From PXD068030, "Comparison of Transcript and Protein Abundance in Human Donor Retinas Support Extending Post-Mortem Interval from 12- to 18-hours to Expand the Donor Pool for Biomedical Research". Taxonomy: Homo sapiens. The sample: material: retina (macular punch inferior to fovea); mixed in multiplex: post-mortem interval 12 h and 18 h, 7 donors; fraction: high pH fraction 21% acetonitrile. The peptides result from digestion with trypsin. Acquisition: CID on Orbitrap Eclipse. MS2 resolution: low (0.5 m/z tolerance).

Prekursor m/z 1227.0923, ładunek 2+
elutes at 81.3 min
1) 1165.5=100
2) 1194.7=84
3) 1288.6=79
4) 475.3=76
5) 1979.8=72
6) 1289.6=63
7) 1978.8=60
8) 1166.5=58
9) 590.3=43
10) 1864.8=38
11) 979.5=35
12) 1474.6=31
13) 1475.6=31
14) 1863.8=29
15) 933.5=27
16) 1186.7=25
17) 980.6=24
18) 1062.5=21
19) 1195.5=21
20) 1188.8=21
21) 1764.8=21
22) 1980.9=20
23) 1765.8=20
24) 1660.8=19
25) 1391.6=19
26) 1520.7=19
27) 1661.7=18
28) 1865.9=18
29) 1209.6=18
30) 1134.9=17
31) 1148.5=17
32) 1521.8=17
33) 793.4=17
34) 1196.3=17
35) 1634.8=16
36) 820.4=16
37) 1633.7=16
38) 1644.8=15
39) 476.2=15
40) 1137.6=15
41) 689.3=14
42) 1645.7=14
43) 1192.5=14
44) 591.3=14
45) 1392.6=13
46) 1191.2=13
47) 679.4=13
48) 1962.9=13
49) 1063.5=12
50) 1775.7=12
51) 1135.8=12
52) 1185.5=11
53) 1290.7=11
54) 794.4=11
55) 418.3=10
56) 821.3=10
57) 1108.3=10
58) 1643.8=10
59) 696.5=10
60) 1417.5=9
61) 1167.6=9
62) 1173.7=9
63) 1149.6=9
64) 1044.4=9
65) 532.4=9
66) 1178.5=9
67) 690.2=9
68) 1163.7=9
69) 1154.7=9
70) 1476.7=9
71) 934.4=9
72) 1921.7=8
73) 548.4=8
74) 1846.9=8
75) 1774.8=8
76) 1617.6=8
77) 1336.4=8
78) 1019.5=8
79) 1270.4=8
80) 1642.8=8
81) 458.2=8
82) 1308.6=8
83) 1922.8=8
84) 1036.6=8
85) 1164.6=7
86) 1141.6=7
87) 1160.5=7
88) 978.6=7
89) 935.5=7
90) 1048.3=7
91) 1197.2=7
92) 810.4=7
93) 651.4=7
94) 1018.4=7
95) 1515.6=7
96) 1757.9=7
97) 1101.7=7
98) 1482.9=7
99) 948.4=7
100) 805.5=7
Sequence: (tmtpro)-LNFNGEGEPEELMVDNWR
Estimated confidence: 99%
Other contenders: n/a
Chemical formula: C101[13C]7H162N26[15N]2O35S | Mass error: +1.9 ppm | Cleavages seen: 13 of 17 | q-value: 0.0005 | From protein: Carbonic anhydrase 2 (CA2, P00918) | Protein's organism: Homo sapiens | Order taken from the database: G5-E6, P9-E10, N16-R18
Assignments: [(1165.5, "b8"), (1288.6, "y10"), (475.3, "y3"), (1979.8, "b15+i"), (1289.6, "y10+i"), (1978.8, "b15"), (1166.5, "b8+i"), (590.3, "y4"), (1864.8, "b14+i"), (979.5, "b6"), (1474.6, "y12"), (1475.6, "y12+i"), (1863.8, "b14"), (933.5, "y7"), (980.6, "b6+i"), (1062.5, "y8"), (1764.8, "b13"), (1765.8, "b13+i"), (1660.8, "y14"), (1391.6, "b10"), (1520.7, "b11"), (1661.7, "y14+i"), (1148.5, "b8-NH3"), (1521.8, "b11+i"), (793.4, "b4"), (1634.8, "b12+i"), (820.4, "y6"), (1633.7, "b12"), (476.2, "y3+i"), (1137.6, "a8"), (689.3, "y5"), (591.3, "y4+i"), (1392.6, "b10+i"), (679.4, "b3"), (1063.5, "y8+i"), (794.4, "b4+i"), (418.3, "b1"), (821.3, "y6+i"), (1643.8, "y14-H2O+i"), (1417.5, "y11"), (1149.6, "b8-NH3+i"), (532.4, "b2"), (934.4, "y7+i"), (1921.7, "y16"), (1846.9, "b14-NH3"), (1774.8, "y15"), (1019.5, "b7-NH3"), (1270.4, "y10-H2O"), (1642.8, "y14-H2O"), (458.2, "y3-NH3"), (1922.8, "y16+i"), (1036.6, "b7"), (651.4, "a3")]